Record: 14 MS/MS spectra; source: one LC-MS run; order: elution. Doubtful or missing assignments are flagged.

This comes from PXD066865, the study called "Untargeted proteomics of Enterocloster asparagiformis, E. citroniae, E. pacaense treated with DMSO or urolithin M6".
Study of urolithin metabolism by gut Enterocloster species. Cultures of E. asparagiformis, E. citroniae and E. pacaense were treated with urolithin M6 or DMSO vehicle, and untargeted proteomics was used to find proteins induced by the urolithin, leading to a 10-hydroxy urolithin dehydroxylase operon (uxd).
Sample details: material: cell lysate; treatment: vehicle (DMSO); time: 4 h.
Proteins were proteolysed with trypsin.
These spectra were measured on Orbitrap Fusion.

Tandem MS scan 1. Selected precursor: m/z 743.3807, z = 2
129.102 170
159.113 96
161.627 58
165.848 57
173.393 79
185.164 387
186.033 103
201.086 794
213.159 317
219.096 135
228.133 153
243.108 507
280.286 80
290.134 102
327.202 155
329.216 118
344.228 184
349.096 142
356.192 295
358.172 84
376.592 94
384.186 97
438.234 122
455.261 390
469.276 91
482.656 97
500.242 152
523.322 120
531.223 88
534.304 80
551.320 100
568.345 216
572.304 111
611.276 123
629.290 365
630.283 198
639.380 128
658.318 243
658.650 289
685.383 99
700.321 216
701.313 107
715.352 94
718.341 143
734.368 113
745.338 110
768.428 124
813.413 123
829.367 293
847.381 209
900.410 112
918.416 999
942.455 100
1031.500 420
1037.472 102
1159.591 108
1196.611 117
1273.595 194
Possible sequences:
  VINQIAES[Formyl]KGGAAEA - 85%
Peak annotations:
* 185.16 = a2
* 201.09 = y2-18
* 213.16 = b2
* 219.10 = y2
* 228.13 = IN internal
* 243.11 = NQ internal
* 290.13 = y3
* 327.20 = b3
* 356.19 = INQ internal
* 358.17 = S[Formyl]KGG internal
* 438.23 = b4-17
* 455.26 = b4
* 469.28 = INQI internal
* 551.32 = b5-17
* 568.35 = b5
* 639.38 = b6
* 700.32 = y8-18
* 701.31 = y8-17
* 718.34 = y8
* 734.37 = parent-18^2+
* 768.43 = b7
* 829.37 = y9-18
* 847.38 = y9
* 900.41 = y10-18
* 918.42 = y10
* 1031.50 = y11
* 1196.61 = b12
* 1273.60 = y13

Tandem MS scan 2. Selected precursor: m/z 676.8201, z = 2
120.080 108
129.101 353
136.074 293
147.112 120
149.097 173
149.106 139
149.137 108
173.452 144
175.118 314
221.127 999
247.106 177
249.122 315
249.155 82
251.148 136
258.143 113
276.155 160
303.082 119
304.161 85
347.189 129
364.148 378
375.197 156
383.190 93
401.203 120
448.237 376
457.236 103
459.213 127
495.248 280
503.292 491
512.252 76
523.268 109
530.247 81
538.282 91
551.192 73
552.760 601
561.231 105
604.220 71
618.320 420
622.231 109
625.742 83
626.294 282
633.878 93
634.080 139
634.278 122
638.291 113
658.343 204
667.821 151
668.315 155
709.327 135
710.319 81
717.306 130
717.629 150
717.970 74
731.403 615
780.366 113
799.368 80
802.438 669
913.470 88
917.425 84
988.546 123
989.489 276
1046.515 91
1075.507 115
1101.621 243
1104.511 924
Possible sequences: no reliable match

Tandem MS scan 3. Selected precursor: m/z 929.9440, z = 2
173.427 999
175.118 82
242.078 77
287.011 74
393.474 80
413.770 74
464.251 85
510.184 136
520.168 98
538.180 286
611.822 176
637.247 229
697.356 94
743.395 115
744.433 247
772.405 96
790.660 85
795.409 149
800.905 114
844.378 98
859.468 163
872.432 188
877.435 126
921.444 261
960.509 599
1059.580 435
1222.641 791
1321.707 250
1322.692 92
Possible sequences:
  DGSDYVYVTDNK[Carboxymethyl]GVIR - 70%
Peak annotations:
* 175.12 = y1
* 242.08 = b3-18
* 510.18 = a5
* 520.17 = b5-18
* 538.18 = b5
* 611.82 = y10^2+
* 637.25 = b6
* 744.43 = y6
* 859.47 = y7
* 872.43 = y15^2+
* 960.51 = y8
* 1059.58 = y9
* 1222.64 = y10
* 1321.71 = y11

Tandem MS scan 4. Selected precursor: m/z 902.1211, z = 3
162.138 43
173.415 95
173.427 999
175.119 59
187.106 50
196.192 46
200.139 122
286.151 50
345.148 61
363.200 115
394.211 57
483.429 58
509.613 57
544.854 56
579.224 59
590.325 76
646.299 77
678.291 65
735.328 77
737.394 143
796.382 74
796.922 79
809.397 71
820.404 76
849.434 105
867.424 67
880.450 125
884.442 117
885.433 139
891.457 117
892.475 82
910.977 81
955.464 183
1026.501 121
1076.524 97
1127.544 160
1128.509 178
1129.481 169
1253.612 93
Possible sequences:
  AKVENYKELGLNSETAAM[Oxidation]FNITSR picked at isotope +2 - 90%
Peak annotations:
* 175.12 = y1
* 200.14 = b2
* 363.20 = y3
* 590.33 = y5
* 737.39 = y6
* 955.46 = y8
* 1026.50 = y9
* 1127.54 = y10

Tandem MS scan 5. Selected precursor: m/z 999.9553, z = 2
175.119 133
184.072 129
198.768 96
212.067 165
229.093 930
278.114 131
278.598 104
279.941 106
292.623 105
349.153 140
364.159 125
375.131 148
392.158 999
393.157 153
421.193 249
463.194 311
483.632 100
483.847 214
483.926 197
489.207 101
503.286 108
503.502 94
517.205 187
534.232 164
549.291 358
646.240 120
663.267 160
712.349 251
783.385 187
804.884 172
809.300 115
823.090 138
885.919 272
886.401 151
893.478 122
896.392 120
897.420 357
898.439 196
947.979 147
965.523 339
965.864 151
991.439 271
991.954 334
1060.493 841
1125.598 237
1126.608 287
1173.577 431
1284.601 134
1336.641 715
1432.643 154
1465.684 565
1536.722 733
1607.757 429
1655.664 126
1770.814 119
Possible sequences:
  NNYAAEYIYNAYK[Carboxymethyl]DTK - 30%
  NNYAAEYIYNAYKDTK[Carboxymethyl] - 15%
Positional isomers that this scan does not fully resolve.
Peak annotations (top candidate):
* 212.07 = b2-17
* 229.09 = b2
* 278.11 = NY internal
* 349.15 = NYA internal
* 364.16 = a3
* 375.13 = b3-17
* 392.16 = b3
* 463.19 = b4
* 517.21 = b5-17
* 534.23 = b5
* 549.29 = y4
* 646.24 = b6-17
* 663.27 = b6
* 712.35 = y5
* 783.39 = y6
* 885.92 = y14^2+
* 991.44 = parent-17^2+
* 1060.49 = y8
* 1173.58 = y9
* 1336.64 = y10
* 1465.68 = y11
* 1536.72 = y12
* 1607.76 = y13
* 1770.81 = y14

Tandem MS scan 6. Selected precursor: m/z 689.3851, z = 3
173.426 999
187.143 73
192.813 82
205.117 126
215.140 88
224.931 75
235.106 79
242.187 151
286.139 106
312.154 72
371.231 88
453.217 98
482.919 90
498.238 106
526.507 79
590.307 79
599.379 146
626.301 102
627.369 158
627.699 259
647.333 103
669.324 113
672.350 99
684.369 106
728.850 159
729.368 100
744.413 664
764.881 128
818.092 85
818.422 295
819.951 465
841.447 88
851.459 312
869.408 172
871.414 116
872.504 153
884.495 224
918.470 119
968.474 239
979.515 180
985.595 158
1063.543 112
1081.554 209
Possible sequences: unassigned

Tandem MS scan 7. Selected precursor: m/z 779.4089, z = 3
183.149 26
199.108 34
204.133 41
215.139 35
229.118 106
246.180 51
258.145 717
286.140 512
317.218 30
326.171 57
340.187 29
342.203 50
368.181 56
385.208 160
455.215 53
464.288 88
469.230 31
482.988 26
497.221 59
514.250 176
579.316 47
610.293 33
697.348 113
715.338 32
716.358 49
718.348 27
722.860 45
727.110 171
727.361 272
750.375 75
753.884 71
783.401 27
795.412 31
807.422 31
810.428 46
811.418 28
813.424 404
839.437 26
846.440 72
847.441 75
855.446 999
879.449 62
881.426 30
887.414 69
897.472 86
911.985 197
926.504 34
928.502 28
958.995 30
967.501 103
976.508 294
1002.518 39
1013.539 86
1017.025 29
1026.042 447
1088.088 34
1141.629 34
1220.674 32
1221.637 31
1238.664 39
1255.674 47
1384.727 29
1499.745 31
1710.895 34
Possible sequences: unidentified

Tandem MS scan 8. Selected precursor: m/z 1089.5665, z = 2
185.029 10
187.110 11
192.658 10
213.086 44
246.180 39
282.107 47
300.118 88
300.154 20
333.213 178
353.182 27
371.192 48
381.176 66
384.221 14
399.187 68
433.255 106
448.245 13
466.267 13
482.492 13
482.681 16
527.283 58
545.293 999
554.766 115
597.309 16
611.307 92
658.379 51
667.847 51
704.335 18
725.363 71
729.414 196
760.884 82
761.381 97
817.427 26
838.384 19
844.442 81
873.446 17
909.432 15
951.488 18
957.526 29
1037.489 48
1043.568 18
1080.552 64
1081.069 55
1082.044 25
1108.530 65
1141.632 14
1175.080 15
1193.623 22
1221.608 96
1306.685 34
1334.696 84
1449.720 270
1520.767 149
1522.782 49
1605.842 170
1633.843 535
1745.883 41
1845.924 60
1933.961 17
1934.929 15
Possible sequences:
  LYRPFC[+58.0055]AQALIDAIPDSVK - 40%
Peak annotations:
* 187.11 = SV internal
* 213.09 = PD internal
* 246.18 = y2
* 282.11 = PDS-18 internal
* 300.12 = PDS internal
* 300.15 = IDA internal
* 333.21 = y3
* 399.19 = PDSV internal
* 433.26 = b3
* 448.25 = y4
* 527.28 = y5-18
* 545.29 = y5
* 554.77 = b9^2+
* 611.31 = b10^2+
* 658.38 = y6
* 667.85 = b11^2+
* 725.36 = b12^2+
* 729.41 = y7
* 760.88 = b13^2+
* 761.38 = b13^2+ iso1
* 817.43 = b14^2+
* 838.38 = b6
* 844.44 = y8
* 873.45 = y16^2+
* 909.43 = b7
* 951.49 = y17^2+
* 957.53 = y9
* 1037.49 = b8
* 1080.55 = parent-18^2+
* 1108.53 = b9
* 1141.63 = y11
* 1221.61 = b10
* 1334.70 = b11
* 1449.72 = b12
* 1520.77 = b13
* 1605.84 = a14
* 1633.84 = b14
* 1745.88 = y16
* 1845.92 = b16

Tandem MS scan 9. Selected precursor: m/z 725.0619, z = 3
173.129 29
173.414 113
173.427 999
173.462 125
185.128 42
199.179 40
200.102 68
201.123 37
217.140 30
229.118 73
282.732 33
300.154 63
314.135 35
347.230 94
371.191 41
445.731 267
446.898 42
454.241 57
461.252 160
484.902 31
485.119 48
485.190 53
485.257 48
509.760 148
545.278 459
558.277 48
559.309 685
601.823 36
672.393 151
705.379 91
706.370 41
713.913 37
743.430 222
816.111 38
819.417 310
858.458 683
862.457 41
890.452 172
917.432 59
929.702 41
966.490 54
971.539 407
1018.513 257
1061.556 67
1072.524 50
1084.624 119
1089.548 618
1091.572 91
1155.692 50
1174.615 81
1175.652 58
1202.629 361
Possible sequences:
  [Formyl]-LYRPFNAQALIDAIPDTVK - 75%
Peak annotations:
* 173.13 = TV-28 internal
* 185.13 = AL internal
* 200.10 = AQ internal
* 201.12 = TV internal
* 229.12 = ID internal
* 300.15 = IDA internal
* 314.14 = PDT internal
* 347.23 = y3
* 445.73 = b7^2+
* 461.25 = b3
* 509.76 = b8^2+
* 545.28 = b9^2+
* 559.31 = y5
* 601.82 = b10^2+
* 672.39 = y6
* 705.38 = b5
* 743.43 = y7
* 819.42 = b6
* 858.46 = y8
* 862.46 = a7
* 890.45 = b7
* 971.54 = y9
* 1018.51 = b8
* 1061.56 = a9
* 1072.52 = b9-17
* 1084.62 = y10
* 1089.55 = b9
* 1202.63 = b10

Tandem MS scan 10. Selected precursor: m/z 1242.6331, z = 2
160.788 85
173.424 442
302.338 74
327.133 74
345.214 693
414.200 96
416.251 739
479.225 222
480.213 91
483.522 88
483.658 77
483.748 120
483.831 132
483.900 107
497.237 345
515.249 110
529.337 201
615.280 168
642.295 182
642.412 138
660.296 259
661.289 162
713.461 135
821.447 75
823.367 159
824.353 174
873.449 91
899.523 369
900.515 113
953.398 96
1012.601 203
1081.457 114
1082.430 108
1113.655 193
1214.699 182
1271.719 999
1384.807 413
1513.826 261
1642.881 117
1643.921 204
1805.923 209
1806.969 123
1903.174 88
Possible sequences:
  EGLNTYYEELGTTLGEALIAPTK picked at isotope +1 - 99%
Peak annotations:
* 327.13 = YY internal
* 345.21 = y3
* 414.20 = b4
* 416.25 = y4
* 497.24 = b5-18
* 515.25 = b5
* 529.34 = y5
* 642.41 = y6
* 660.30 = b6-18
* 661.29 = b6-17
* 713.46 = y7
* 823.37 = b7-18
* 824.35 = b7-17
* 899.52 = y9
* 953.40 = b8-17
* 1012.60 = y10
* 1081.46 = b9-18
* 1082.43 = b9-17
* 1113.66 = y11
* 1214.70 = y12
* 1271.72 = y13
* 1384.81 = y14
* 1513.83 = y15
* 1642.88 = y16
* 1805.92 = y17

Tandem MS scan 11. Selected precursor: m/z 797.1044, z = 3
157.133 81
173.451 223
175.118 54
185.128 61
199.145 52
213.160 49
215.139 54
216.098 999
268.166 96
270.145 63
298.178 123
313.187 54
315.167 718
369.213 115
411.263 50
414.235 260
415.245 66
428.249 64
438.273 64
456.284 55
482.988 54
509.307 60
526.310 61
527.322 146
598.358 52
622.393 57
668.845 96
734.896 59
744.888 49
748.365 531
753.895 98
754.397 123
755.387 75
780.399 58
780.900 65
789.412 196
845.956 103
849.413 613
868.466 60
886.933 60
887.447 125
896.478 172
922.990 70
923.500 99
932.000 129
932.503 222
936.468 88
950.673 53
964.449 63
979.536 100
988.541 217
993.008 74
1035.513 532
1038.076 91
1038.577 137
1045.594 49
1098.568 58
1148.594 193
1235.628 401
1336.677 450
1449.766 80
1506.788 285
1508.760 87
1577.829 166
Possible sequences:
  TNVVLATLAGLTSLK[Carboxymethyl]TPEEFAR - 75%
Peak annotations:
* 157.13 = LA-28 internal
* 175.12 = y1
* 185.13 = LA internal
* 199.15 = VV internal
* 213.16 = VL internal
* 215.14 = TL internal
* 216.10 = b2
* 313.19 = NVV internal
* 315.17 = b3
* 414.24 = b4
* 509.31 = b5-18
* 527.32 = b5
* 598.36 = b6
* 668.85 = y11^2+
* 744.89 = y13-18^2+
* 748.37 = y6
* 753.90 = y13^2+
* 754.40 = y13^2+ iso1
* 780.90 = y14-17^2+
* 789.41 = y14^2+
* 845.96 = y15^2+
* 849.41 = y7
* 896.48 = y16^2+
* 922.99 = y17-18^2+
* 923.50 = y17-18^2+ iso1
* 932.00 = y17^2+
* 932.50 = y17^2+ iso1
* 979.54 = y18-18^2+
* 988.54 = y18^2+
* 1035.51 = y8
* 1038.08 = y19^2+
* 1038.58 = y19^2+ iso1
* 1148.59 = y9
* 1235.63 = y10
* 1336.68 = y11
* 1449.77 = y12
* 1506.79 = y13
* 1577.83 = y14

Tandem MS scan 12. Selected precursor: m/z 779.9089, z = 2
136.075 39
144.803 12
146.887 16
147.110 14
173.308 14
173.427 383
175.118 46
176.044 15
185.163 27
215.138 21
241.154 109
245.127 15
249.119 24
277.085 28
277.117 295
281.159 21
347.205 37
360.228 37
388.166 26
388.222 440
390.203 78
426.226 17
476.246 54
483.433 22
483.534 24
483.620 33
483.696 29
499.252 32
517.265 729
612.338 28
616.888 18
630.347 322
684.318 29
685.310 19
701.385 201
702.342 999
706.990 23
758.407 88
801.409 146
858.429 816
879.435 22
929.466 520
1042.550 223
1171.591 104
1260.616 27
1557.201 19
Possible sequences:
  [Formyl]-VLFEIAGVPEETAR - 90%
Peak annotations:
* 175.12 = y1
* 241.15 = b2
* 277.12 = FE internal
* 347.21 = y3
* 360.23 = a3
* 388.22 = b3
* 390.20 = LFE internal
* 476.25 = y4
* 499.25 = b4-18
* 517.27 = b4
* 612.34 = b5-18
* 630.35 = b5
* 685.31 = y6-17
* 701.39 = b6
* 702.34 = y6
* 758.41 = b7
* 801.41 = y7
* 858.43 = y8
* 929.47 = y9
* 1042.55 = y10
* 1171.59 = y11

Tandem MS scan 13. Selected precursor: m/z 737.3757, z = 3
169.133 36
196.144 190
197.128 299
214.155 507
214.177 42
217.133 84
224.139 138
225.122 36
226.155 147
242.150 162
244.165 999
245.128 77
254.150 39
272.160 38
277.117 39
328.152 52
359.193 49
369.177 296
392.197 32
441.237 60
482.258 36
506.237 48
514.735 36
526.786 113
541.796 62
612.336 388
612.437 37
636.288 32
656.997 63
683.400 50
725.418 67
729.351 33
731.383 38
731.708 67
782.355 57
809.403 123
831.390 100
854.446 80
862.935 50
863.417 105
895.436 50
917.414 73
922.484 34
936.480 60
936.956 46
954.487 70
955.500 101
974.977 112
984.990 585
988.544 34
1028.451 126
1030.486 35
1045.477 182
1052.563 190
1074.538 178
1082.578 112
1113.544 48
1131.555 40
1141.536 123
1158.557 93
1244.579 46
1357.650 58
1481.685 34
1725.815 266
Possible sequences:
  QLPFFNFEIPTELPGVDPK + a sodium ion in place of a proton (+21.982 Da) (site open) - 90%
Peak annotations:
* 214.16 = a2
* 217.13 = PF-28 internal
* 224.14 = b2-18
* 225.12 = b2-17
* 226.16 = y2-18
* 242.15 = b2
* 244.17 = y2
* 245.13 = PF internal
* 254.15 = PGV internal
* 328.15 = PTE internal
* 359.19 = y3
* 369.18 = PGVD internal
* 392.20 = PFF internal
* 441.24 = y4-17
* 506.24 = PFFN internal
* 526.79 = y10^2+
* 612.34 = y6
* 657.00 = y17^3+
* 725.42 = y7
* 731.71 = parent-17^3+
* 862.94 = y15^2+
* 955.50 = y9
* 984.99 = y17^2+
* 1028.45 = b8-17
* 1045.48 = b8
* 1052.56 = y10
* 1141.54 = b9-17
* 1158.56 = b9

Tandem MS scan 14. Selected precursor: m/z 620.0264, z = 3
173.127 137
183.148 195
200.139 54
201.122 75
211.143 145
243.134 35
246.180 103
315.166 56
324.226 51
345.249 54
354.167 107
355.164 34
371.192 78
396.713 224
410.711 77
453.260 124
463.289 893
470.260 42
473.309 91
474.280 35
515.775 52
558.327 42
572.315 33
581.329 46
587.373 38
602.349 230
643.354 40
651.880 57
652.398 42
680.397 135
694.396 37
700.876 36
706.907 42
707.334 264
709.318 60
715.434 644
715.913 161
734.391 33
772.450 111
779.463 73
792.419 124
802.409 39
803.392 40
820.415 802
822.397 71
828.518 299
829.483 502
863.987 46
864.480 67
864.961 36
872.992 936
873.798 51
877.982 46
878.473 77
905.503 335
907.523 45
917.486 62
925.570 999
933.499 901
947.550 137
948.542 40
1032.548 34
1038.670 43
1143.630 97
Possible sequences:
  ISNIQELLPLLEQVVK plus a sodium ion in place of a proton (+21.982 Da), site not determined - 90%
Peak annotations:
* 173.13 = y3^2+
* 183.15 = LP-28 internal
* 201.12 = b2
* 211.14 = LP internal
* 243.13 = LE internal
* 246.18 = y2
* 315.17 = b3
* 324.23 = LLP internal
* 345.25 = y3
* 371.19 = LEQ internal
* 463.29 = y8^2+
* 470.26 = LEQV internal
* 473.31 = y4
* 581.33 = PLLEQ internal
* 602.35 = y5
* 651.88 = y11^2+
* 680.40 = PLLEQV internal
* 706.91 = y12-18^2+
* 707.33 = b6
* 715.43 = y6
* 715.91 = y12^2+
* 772.45 = y13^2+
* 792.42 = a7
* 802.41 = b7-18
* 803.39 = b7-17
* 820.42 = b7
* 828.52 = y7
* 829.48 = y14^2+
* 863.99 = y15-18^2+
* 864.48 = y15-17^2+
* 872.99 = y15^2+
* 905.50 = a8
* 925.57 = y8
* 933.50 = b8
* 1143.63 = b10